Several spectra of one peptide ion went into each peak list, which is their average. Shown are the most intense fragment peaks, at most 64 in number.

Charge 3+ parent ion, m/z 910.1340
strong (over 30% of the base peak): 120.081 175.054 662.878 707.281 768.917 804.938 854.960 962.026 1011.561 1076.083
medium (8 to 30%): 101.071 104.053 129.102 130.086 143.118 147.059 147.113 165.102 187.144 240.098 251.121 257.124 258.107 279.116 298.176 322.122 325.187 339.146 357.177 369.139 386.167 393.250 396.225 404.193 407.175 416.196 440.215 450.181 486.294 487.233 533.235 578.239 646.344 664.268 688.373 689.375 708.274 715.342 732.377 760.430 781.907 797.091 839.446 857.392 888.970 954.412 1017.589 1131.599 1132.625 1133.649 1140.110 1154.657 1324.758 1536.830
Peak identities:
147.113 → y1 +K
393.250 → y3 +FV
760.430 → y7
1017.589 → y9 +TR
1154.657 → y10 +H
1324.758 → y12 +GL
662.878 → y12(2+)
279.116 → b2 +MF
407.175 → b3 +Q
708.274 → b5 +QE[+43.9898]
129.102 → y1-H2O
130.086 → y1-NH3
251.121 → a2
101.071 → immonium Q
104.053 → immonium M
120.081 → immonium F
Candidate: MFQQE[+43.9898]VTITAPNGLHTRPAAQFVK (90%)
Elemental formula: C121H190N34O36S
Matched intensity: 20%
Backbone bonds with an ion: 9 of 23
Organism: Escherichia coli
Order not fixed by the main ion series: M1-F2, Q4-E5, V6-N12, G13-L14, T16-R17, P18-Q21, F22-V23

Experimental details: Sample organism: Escherichia coli. Precursor fragmentation: HCD.